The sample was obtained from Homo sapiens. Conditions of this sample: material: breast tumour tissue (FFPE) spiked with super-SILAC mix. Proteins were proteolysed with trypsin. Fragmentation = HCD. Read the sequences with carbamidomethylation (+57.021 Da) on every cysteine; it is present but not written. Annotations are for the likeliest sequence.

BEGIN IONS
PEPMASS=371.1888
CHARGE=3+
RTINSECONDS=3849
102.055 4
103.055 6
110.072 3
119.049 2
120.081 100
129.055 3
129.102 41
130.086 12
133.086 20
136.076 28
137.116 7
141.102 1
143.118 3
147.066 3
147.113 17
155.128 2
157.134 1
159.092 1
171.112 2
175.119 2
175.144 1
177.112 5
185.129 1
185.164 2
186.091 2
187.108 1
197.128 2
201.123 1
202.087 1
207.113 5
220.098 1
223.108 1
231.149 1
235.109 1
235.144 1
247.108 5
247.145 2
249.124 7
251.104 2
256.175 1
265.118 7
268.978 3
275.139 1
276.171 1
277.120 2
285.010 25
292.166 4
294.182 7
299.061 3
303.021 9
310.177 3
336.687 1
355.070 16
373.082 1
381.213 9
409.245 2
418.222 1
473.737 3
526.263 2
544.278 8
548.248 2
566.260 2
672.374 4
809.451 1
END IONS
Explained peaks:
147.113,y1
294.182,y2
381.213,y3
544.278,y4
672.374,y5
336.687,y5^2+
418.222,y6^2+
277.120,b2
129.102,y1-H2O
130.086,y1-NH3
276.171,y2-H2O
526.263,y4-H2O
473.737,y7-H2O^2+
249.124,a2
207.113,SF-CO internal
223.108,YS-CO internal
235.109,SF internal
251.104,YS internal
292.166,YK internal
102.055,immonium E
120.081,immonium F
136.076,immonium Y
ID: FEYKYSFK (prob. 0.99)
Mods: none
Chemical formula: C56H74N10O14
Monoisotopic mass: 1110.5386 Da
Precursor mass error: +5.4 ppm
Bond coverage: 6 of 7
Protein: Protein ERGIC-53 (LMAN1, P49257)
Precursor neutral mass: 1110.545 Da
Stretches of unproven order: F1-E2